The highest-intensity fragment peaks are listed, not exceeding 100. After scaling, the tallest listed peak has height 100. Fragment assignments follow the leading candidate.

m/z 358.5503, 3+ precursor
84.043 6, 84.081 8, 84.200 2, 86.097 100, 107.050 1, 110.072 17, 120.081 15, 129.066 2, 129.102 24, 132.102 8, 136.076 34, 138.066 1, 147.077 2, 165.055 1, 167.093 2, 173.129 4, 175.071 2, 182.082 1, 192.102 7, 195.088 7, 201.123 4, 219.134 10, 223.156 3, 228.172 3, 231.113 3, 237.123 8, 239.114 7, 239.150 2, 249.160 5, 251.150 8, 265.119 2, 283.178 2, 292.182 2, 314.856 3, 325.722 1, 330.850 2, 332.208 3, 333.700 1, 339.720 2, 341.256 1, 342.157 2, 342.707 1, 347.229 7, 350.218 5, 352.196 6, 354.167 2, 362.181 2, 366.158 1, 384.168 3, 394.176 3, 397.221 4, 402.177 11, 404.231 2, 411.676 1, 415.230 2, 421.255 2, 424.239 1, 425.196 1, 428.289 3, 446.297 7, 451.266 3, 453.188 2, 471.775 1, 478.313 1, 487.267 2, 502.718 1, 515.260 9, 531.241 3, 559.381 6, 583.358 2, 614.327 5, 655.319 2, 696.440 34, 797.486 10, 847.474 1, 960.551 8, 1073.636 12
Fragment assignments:
m/z 84.081: imm(K-NH3)
m/z 86.097: imm(L/I)
m/z 110.072: imm(H)
m/z 132.102: y1
m/z 136.076: imm(Y)
m/z 201.123: y2-H2O
m/z 219.134: y2
m/z 223.156: internal HL-CO
m/z 228.172: internal VK
m/z 237.123: internal YT-CO
m/z 239.114: internal TH
m/z 249.160: a2
m/z 251.150: internal HL
m/z 265.119: internal YT
m/z 339.720: y6-H2O++
m/z 341.256: internal LVK
m/z 347.229: y3
m/z 350.218: internal HLV
m/z 352.196: internal THL
m/z 384.168: internal YTH-H2O
m/z 402.177: internal YTH
m/z 428.289: y4-H2O
m/z 446.297: y4
m/z 451.266: internal THLV
m/z 471.775: b8++
m/z 478.313: internal HLVK
m/z 487.267: a4
m/z 515.260: b4
m/z 559.381: y5
m/z 696.440: y6
m/z 797.486: y7
m/z 960.551: y8
m/z 1073.636: parent
Possible peptides:
- IYTHLVKSL, probability 99%
Mods: none
Formula: C51H84N12O13
Theoretical neutral mass: 1072.6281 Da
Precursor error: +0.9 ppm
Intensity explained: 71%
Cleavages seen: 8 of 8
Protein match: CDK5 regulatory subunit-associated protein 2 (CDK5RAP2, Q96SN8)
Taxon: Homo sapiens
Neutral mass: 1072.629 Da

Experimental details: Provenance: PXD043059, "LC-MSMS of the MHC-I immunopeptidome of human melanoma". Species: Homo sapiens. Recorded for this sample: extract: MHC class I immunoprecipitated peptides. Digestion protocol: none (no protease). The instrument was orbitrap.